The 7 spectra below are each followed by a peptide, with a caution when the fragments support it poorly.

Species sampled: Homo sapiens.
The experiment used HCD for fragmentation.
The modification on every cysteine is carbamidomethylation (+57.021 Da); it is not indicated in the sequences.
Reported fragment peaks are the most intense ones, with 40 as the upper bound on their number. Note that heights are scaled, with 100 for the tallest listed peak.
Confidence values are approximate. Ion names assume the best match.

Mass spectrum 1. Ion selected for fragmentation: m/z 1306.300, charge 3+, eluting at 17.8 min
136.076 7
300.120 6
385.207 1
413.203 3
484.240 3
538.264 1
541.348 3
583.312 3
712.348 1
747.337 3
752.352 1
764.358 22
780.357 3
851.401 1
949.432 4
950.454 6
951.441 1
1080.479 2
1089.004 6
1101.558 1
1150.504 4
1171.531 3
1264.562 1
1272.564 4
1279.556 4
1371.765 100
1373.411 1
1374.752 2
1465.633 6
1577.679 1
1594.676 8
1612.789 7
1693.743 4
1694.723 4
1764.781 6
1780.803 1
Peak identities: y4 (538.264), y6 (764.358), y8 (949.432), y10 (1150.504), y11 (1279.556), y12 (1465.633), y13 (1594.676), y14 (1693.743), y15 (1764.781), y19²⁺ (1089.004), y22²⁺ (1272.564), y6-NH3 (747.337), y19-NH3²⁺ (1080.479), int(PSD) (300.120), int(PSDI) (413.203), int(PSDIA) (484.240), int(PSDIAV) (583.312), imm Y (136.076)
Interpretation: TKNQVSLTCLVKGFYPSDIAVEWESNGQPENNYK picked at isotope +1
Probability: 0.70
Runners-up: TKN[+0.9840]QVSLTCLVKGFYPSDIAVEWESNGQPENNYK - 0.10; TKNQ[+0.9840]VSLTCLVKGFYPSDIAVEWESNGQPENNYK - 0.05

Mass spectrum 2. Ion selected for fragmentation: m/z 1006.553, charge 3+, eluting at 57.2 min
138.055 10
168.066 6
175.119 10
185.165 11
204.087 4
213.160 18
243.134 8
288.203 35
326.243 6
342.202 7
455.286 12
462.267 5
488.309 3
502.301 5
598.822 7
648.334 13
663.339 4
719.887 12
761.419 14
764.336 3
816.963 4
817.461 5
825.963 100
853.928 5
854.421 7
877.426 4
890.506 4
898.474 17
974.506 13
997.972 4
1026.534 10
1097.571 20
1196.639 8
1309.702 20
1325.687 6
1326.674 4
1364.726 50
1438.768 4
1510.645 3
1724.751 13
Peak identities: y1 (175.119), y4 (462.267), y6 (648.334), y7 (761.419), y8 (898.474), y9 (1026.534), y10 (1097.571), y11 (1196.639), y11²⁺ (598.822), y12 (1325.687), y12²⁺ (663.339), y13 (1438.768), y13²⁺ (719.887), y15²⁺ (825.963), y15-H2O²⁺ (816.963), int(LV-CO) (185.165), int(LV) (213.160), int(LE) (243.134), int(LVL) (326.243), int(LEV) (342.202), int(LVLE) (455.286), y15-H2O²⁺+i (817.461)
Interpretation: LNALEVQGRETRLVLEVAQHLGESTVR
Probability: 0.90
Runners-up: none in contention
Calculated mass: 3016.6418 Da
Matched intensity: 61%
Protein: ATP synthase F(1) complex subunit beta, mitochondrial (ATP5F1B, P06576)
Location: 83-109
Protein's organism: Homo sapiens
Residues whose order the peaks leave open: L1-R12, L13-V14, G22-E23, S24-V26

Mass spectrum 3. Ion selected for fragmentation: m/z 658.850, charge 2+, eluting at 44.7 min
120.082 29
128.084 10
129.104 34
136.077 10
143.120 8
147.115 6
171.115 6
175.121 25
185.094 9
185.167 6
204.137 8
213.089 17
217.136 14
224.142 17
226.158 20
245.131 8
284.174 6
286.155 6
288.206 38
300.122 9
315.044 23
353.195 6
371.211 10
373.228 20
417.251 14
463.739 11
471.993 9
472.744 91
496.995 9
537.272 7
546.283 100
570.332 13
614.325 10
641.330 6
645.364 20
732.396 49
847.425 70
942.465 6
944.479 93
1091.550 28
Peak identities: y1 (175.121), y2 (288.206), y3 (417.251), y5 (645.364), y6 (732.396), y7 (847.425), y8 (944.479), y8²⁺ (472.744), y9 (1091.550), y9²⁺ (546.283), b2 (226.158), b3 (373.228), y8-H2O²⁺ (463.739), y9-H2O²⁺ (537.272), int(PD-CO) (185.094), int(PD) (213.089), int(FP-CO) (217.136), int(FP) (245.131), int(PDS) (300.122), imm F (120.082)
Interpretation: PKFPDSVEELR
Probability: 0.99
Runners-up: none in contention
Calculated mass: 1315.6772 Da
Matched intensity: 76%
Protein: Mitochondrial import receptor subunit TOM34 (TOMM34, Q15785)
Location: 3-13
Protein's organism: Homo sapiens
Residues whose order the peaks leave open: P1-K2, V7-E8

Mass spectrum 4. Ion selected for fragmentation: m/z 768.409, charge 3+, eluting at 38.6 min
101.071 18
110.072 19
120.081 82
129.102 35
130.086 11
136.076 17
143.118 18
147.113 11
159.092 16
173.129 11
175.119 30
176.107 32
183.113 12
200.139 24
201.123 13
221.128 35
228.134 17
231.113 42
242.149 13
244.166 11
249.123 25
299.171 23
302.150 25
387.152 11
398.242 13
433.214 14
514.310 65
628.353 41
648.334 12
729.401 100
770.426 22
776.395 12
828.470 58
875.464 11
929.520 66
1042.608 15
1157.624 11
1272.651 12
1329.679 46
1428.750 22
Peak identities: y9 (1042.608), y12 (1329.679), y13 (1428.750), b2 (249.123), b7 (648.334), b8 (776.395), b9 (875.464), y3-NH3²⁺ (200.139), b2-H2O (231.113), b3-H2O (302.150), a2 (221.128), int(AGI) (242.149), int(GIQ) (299.171), int(VGDD) (387.152), int(GIQV) (398.242), imm Q (101.071), imm F (120.081)
Interpretation: FTASAGIQVVGDDLTVTN[+0.9840]PKRI
Probability: 0.90
Runners-up: none in contention
Calculated mass: 2302.2169 Da
Matched intensity: 40%
Protein: Alpha-enolase (ENO1, P06733)
Location: 307-328
Protein's organism: Homo sapiens
Residues whose order the peaks leave open: F1-T2, A3-I7, G11-D13, L14-I22

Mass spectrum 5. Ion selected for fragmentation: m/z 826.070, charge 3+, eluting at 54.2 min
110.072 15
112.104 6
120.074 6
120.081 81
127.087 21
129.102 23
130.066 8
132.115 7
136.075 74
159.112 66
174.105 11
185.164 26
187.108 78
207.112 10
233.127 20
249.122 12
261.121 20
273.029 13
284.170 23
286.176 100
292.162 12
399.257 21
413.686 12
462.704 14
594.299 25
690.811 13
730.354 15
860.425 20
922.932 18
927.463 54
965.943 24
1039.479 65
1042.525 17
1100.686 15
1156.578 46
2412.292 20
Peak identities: y2 (284.170), y4 (594.299), y7 (927.463), y9 (1156.578), y17²⁺ (965.943), y18²⁺ (1039.479), b2 (187.108), b3 (286.176), b4 (399.257), y1-H2O (129.102), a2 (159.112), imm H (110.072), imm F (120.081), imm Y (136.075)
Interpretation: SVVIFSGEGSDELTQGYIYFHK
Probability: 0.90
Runners-up: none in contention
Calculated mass: 2475.1958 Da
Matched intensity: 69%
Protein: Asparagine synthetase [glutamine-hydrolyzing] (ASNS, P08243)
Location: 358-379
Protein's organism: Homo sapiens
Residues whose order the peaks leave open: S1-V2, S6-L13, T14-Q15, G16-I18, Y19-F20, H21-K22

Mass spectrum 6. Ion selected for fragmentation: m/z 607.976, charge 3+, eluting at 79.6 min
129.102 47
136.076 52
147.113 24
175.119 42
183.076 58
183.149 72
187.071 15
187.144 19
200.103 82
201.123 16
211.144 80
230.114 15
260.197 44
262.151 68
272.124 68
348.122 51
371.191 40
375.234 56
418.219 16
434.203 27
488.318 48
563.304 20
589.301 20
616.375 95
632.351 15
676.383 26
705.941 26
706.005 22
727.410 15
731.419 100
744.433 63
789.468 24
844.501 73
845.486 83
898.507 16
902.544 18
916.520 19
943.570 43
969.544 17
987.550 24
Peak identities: y1 (175.119), y2 (262.151), y3 (375.234), y4 (488.318), y5 (616.375), y6 (744.433), y7 (845.486), y8 (916.520), y9 (987.550), b2 (200.103), y6-NH3 (727.410), y8-H2O (898.507), y9-H2O (969.544), b2-NH3 (183.076), int(DA) (187.071), int(LS) (201.123), int(TQ) (230.114), int(LDAA) (371.191)
Interpretation: AQFGSDLDAATQQLLSR picked at isotope +1
Probability: 0.90
Runners-up: none in contention
Calculated mass: 1819.9064 Da
Matched intensity: 46%
Protein: ATP synthase F(1) complex subunit alpha, mitochondrial (ATP5F1A, P25705)
Location: 447-463
Protein's organism: Homo sapiens
Residues whose order the peaks leave open: A1-Q2, F3-D8

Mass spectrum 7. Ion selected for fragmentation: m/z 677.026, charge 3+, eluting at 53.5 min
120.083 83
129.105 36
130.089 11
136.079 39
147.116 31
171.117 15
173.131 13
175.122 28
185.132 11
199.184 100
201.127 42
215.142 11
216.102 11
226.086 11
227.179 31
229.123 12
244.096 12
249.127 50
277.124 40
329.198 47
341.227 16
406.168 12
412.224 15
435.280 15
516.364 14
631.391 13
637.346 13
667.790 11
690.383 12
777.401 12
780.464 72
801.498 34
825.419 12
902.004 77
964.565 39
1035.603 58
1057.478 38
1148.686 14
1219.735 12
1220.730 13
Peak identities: b2 (227.179), y13-NH3²⁺ (637.346), a2 (199.184), imm Y (136.079)
Interpretation: IINEPTAAAIAYGLDRRGAG
Probability: 0.60
Runners-up: none in contention